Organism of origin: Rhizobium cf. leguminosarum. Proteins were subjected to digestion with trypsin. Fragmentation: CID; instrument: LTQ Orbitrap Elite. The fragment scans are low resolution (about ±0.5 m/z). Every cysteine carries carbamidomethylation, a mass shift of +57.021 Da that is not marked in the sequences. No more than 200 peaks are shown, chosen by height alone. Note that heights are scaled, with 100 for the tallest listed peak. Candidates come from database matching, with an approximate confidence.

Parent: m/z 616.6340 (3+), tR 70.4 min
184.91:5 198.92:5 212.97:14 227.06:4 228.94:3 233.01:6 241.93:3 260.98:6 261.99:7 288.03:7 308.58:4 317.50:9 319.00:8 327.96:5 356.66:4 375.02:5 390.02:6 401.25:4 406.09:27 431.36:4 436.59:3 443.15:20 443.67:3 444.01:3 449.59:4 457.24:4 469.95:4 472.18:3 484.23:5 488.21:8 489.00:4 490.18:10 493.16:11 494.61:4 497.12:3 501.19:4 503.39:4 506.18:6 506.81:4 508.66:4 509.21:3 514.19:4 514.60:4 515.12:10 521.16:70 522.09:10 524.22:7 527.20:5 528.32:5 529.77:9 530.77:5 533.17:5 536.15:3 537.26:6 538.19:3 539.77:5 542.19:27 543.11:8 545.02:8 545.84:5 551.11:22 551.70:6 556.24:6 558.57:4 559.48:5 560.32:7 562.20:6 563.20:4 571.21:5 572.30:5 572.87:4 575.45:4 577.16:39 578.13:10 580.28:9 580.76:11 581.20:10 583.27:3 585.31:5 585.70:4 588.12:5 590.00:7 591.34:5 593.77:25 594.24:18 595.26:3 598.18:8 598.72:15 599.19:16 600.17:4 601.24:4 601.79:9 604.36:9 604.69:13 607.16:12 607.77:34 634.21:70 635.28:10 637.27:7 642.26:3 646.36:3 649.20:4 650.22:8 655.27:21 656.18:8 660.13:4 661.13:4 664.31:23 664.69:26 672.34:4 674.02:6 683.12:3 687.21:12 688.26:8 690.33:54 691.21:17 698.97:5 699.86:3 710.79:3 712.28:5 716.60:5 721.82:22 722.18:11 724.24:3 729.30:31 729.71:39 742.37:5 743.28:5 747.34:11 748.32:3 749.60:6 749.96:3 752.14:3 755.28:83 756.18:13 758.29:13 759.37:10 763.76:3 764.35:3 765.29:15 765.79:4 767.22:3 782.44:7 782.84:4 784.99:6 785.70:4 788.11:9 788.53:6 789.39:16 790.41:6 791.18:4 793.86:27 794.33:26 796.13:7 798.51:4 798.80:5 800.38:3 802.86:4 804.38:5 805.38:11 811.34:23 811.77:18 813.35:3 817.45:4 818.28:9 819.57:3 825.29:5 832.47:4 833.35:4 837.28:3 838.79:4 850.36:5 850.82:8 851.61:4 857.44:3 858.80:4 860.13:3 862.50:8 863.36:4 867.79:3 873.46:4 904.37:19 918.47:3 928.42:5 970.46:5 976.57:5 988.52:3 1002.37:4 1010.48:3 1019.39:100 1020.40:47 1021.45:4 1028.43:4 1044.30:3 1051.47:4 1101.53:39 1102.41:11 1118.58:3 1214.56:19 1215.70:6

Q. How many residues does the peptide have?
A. 16 residues in total.

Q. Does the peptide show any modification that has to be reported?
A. Negative.

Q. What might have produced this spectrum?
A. LLWEHSDYGILDSGSR (confidence 99%)

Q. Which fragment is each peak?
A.
227.06	b2
406.09	y4
521.16	y5
522.09	y5 M+1
542.19	b4
543.11	b4 M+1
551.11	b9++
598.72	b10-H2O++
607.77	b10++
634.21	y6
635.28	y6 M+1
655.27	b11-H2O++
664.31	b11++
721.82	b12++
729.30	y7-H2O
747.34	y7
765.29	b13++
793.86	b14++
804.38	y8
811.34	y14++
1101.53	b9
1102.41	b9 M+1
1214.56	b10
1215.70	b10 M+1

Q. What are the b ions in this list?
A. b2, b4, b9, b10, b11, b12, b13 and b14.

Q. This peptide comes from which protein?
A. Protein ndvB (A4A59_07090, A0A154IR84, Rhizobium leguminosarum), residues 313 to 328; number of other genes with the same peptide: 20.